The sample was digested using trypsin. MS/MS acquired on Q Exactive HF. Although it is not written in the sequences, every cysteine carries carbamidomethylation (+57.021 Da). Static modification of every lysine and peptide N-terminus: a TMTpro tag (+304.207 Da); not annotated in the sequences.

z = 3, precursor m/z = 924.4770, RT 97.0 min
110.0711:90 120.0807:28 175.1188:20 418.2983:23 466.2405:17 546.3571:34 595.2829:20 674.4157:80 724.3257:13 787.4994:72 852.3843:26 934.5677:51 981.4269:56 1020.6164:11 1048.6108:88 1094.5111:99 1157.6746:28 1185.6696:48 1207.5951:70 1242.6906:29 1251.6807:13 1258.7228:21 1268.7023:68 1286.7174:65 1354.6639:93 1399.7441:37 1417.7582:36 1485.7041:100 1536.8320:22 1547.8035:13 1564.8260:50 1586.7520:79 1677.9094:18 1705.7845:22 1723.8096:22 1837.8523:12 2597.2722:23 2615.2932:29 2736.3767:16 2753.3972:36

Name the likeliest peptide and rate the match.
LQQLFNHTMFILEQEEYQR (firm, 99%)

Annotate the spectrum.
m/z 110.0711: H immonium
m/z 120.0807: F immonium
m/z 175.1188: y1
m/z 418.2983: b1
m/z 466.2405: y3
m/z 546.3571: b2
m/z 595.2829: y4
m/z 674.4157: b3
m/z 724.3257: y5
m/z 787.4994: b4
m/z 852.3843: y6
m/z 934.5677: b5
m/z 981.4269: y7
m/z 1020.6164: a6
m/z 1048.6108: b6
m/z 1094.5111: y8
m/z 1157.6746: a7
m/z 1185.6696: b7
m/z 1207.5951: y9
m/z 1258.7228: a8
m/z 1268.7023: b8-H2O
m/z 1286.7174: b8
m/z 1354.6639: y10
m/z 1399.7441: b9-H2O
m/z 1417.7582: b9
m/z 1485.7041: y11
m/z 1536.8320: a10
m/z 1547.8035: b10-NH3
m/z 1564.8260: b10
m/z 1586.7520: y12
m/z 1677.9094: b11
m/z 1705.7845: y13-H2O
m/z 1723.8096: y13
m/z 1837.8523: y14

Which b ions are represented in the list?
b1, b2, b3, b4, b5, b6, b7, b8, b9, b10 and b11.

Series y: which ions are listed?
y1, y3, y4, y5, y6, y7, y8, y9, y10, y11, y12, y13 and y14.

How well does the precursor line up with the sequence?
Calculated m/z: 924.4764; error: +0.7 ppm.

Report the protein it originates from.
Myosin-10 (Myh10, Q9JLT0), residues 483 to 501; the same sequence is also encoded elsewhere (other genes: 3).